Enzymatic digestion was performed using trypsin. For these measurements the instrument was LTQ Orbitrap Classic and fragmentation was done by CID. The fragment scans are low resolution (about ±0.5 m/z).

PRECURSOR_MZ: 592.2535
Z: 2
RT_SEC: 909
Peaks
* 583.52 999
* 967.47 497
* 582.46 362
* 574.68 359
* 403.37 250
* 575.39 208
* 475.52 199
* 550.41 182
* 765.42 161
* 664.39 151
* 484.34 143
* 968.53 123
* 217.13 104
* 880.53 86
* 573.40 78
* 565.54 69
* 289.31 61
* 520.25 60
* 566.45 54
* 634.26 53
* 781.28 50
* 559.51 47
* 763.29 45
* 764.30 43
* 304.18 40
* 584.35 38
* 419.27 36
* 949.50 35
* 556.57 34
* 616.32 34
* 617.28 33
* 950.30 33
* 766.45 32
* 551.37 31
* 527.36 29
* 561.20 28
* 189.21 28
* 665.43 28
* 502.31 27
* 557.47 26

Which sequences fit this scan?
SESDTNFNNR
Reliability: 99%
Also possible: -

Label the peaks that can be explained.
189.21 = a2, 217.13 = b2, 289.31 = y2, 304.18 = b3, 403.37 = y3, 419.27 = b4, 475.52 = y8-18^2, 484.34 = y8^2, 502.31 = b5-18, 520.25 = b5, 550.41 = y4, 551.37 = y4 iso1, 583.52 = prec-18^2, 616.32 = b6-18, 634.26 = b6, 664.39 = y5, 665.43 = y5 iso1, 763.29 = b7-18, 765.42 = y6, 766.45 = y6 iso1, 781.28 = b7, 880.53 = y7, 949.50 = y8-18, 967.47 = y8, 968.53 = y8 iso1

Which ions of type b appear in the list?
b2, b3, b4, b5, b6 and b7.

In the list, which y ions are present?
y2, y3, y4, y5, y6, y7 and y8.

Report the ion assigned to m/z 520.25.
The signal at m/z 520.25 is annotated b5: the first 5 residues (SESDT), charge 1+.